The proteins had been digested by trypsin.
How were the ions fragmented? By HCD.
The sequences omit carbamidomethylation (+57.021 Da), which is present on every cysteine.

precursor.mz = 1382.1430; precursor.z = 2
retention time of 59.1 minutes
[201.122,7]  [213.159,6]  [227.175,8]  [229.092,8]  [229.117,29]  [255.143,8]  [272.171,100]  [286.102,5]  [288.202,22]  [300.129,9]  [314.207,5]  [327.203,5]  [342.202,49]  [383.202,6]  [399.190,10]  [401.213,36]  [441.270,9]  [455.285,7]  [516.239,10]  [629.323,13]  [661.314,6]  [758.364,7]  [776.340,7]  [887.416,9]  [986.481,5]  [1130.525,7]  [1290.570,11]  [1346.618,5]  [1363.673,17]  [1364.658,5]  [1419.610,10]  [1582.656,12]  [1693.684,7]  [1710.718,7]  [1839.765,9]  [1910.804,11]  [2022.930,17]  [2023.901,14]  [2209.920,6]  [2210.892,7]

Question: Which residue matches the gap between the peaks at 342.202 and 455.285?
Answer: Between the peaks lies a gap of 113.083, matching leucine or isoleucine (L/I), for which the residue mass is 113.084.

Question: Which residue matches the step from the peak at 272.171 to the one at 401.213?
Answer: A residue mass of 129.043, that of glutamate (E), matches the observed gap of 129.042.

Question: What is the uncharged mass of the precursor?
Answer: M = (m/z − 1.00728) × 2 = 2762.271 Da.

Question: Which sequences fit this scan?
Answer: IDILVNNAAEQYECGSVEEIDEPR [0.99]

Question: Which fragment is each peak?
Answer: a(2) (201.122); LV internal (213.159); IL internal (227.175); NN internal (229.092); b(2) (229.117); y(2)-NH3 (255.143); y(2) (272.171); NNA internal (300.129); a(3) (314.207); LVN internal (327.203); b(3) (342.202); y(3)-H2O (383.202); y(3) (401.213); DILV internal (441.270); b(4) (455.285); y(4) (516.239); y(5) (629.323); y(6) (758.364); y(7) (887.416); y(8) (986.481); y(10) (1130.525); y(11) (1290.570); y(12) (1419.610); y(13) (1582.656); y(14)-NH3 (1693.684); y(14) (1710.718); y(15) (1839.765); y(16) (1910.804); y(19) (2209.920)

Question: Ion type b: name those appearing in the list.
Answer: b2, b3 and b4.